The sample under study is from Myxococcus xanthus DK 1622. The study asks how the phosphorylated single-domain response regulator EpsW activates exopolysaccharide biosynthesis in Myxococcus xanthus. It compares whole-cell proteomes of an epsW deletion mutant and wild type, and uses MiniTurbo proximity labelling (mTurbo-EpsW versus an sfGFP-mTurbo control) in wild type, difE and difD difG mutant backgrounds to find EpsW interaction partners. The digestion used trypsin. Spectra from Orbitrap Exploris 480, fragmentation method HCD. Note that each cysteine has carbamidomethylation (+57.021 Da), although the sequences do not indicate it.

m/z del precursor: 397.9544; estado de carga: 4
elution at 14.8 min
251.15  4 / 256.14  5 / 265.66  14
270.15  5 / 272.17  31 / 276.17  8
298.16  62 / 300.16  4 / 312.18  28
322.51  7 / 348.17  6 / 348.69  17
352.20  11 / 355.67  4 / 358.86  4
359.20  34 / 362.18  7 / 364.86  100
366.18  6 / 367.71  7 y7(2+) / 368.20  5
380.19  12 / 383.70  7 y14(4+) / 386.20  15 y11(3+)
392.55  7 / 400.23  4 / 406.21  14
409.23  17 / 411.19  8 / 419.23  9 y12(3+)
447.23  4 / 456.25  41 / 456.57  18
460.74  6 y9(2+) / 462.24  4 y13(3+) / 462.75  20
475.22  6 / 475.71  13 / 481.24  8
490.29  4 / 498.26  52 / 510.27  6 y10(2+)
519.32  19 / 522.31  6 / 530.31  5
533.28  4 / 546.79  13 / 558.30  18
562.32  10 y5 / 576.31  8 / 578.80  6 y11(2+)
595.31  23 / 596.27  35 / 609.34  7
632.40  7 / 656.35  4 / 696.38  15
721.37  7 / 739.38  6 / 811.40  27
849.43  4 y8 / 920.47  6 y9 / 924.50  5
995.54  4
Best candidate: GFEVHVADTADKATK (strong, 90%)
PTMs: none; Chemical formula: C69H109N19O24; Error: -0.5 ppm; Intensity explained: 9%; Bonds covered: 9 of 14; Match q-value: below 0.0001; Neutral mass: 1587.788 Da